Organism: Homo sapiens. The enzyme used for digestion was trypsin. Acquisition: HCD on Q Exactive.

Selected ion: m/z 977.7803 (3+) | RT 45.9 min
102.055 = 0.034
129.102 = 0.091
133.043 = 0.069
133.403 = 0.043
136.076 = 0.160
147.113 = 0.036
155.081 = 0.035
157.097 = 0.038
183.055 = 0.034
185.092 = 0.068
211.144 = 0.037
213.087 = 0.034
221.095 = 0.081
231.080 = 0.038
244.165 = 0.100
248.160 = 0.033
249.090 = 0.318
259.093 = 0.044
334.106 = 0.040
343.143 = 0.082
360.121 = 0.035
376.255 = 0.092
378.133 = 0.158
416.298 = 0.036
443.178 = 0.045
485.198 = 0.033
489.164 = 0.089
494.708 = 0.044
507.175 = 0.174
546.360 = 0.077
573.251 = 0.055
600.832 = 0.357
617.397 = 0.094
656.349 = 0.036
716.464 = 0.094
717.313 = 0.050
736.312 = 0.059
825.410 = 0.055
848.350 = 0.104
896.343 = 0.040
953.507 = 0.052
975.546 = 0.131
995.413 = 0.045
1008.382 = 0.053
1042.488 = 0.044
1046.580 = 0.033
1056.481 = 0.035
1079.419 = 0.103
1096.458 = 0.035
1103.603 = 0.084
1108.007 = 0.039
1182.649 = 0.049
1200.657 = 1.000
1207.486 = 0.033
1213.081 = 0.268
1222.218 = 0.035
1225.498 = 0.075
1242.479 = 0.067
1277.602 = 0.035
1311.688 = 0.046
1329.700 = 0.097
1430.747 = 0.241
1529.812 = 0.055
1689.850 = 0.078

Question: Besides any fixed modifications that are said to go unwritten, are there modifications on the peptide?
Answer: Yes, this peptide carries oxidation on M1, carbamidomethylation on C8 and carbamidomethylation on C11.

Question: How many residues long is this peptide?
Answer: The peptide has 27 residues.

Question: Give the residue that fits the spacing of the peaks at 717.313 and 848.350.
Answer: Spacing 131.037 -> methionine (M), residue mass 131.040.

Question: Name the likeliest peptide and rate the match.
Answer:
1. M(+15.99)TEEPLMC(+57.02)AYC(+57.02)VTEPGAGSDVAGIKTK [99%]

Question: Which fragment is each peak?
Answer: [(1200.657, "y13"), (600.832, "y13++"), (249.090, "b2"), (1213.081, "y23++"), (1430.747, "y15"), (507.175, "b4"), (136.076, "Y immonium"), (378.133, "b3"), (975.546, "y10"), (848.350, "b7"), (1079.419, "b9"), (1329.700, "y14"), (617.397, "y6"), (716.464, "y7"), (376.255, "y3"), (129.102, "y1-H2O"), (489.164, "b4-H2O"), (1103.603, "y12"), (221.095, "a2"), (1689.850, "y17"), (546.360, "y5"), (133.043, "C(cam) immonium"), (185.092, "b2-CH4SO"), (1242.479, "b10"), (736.312, "int PLMC(+57.02)AY"), (1529.812, "y16"), (573.251, "int PLMC(+57.02)A"), (1008.382, "b8"), (717.313, "b6"), (1182.649, "y13-H2O"), (1311.688, "y14-H2O"), (443.178, "b4-CH4SO"), (259.093, "int EE"), (1042.488, "y20++"), (1108.007, "y21++"), (231.080, "b2-H2O"), (211.144, "int PL"), (147.113, "y1"), (656.349, "y14-H2O++"), (155.081, "int PG"), (1277.602, "y24++"), (360.121, "b3-H2O"), (102.055, "E immonium"), (248.160, "y2"), (485.198, "int PGAGSD"), (1046.580, "y11")]

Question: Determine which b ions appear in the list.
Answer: b2, b3, b4, b6, b7, b8, b9 and b10.

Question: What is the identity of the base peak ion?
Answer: At m/z 1200.657 the ion is y13, which denotes the last 13 residues (PGAGSDVAGIKTK), charge 1+.

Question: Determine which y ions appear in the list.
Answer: y1, y2, y3, y5, y6, y7, y10, y11, y12, y13, y14, y15, y16, y17, y20, y21, y23 and y24.

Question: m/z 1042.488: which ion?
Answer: m/z 1042.488, ion y20++, the last 20 residues (CAYCVTEPGAGSDVAGIKTK), charge 2+.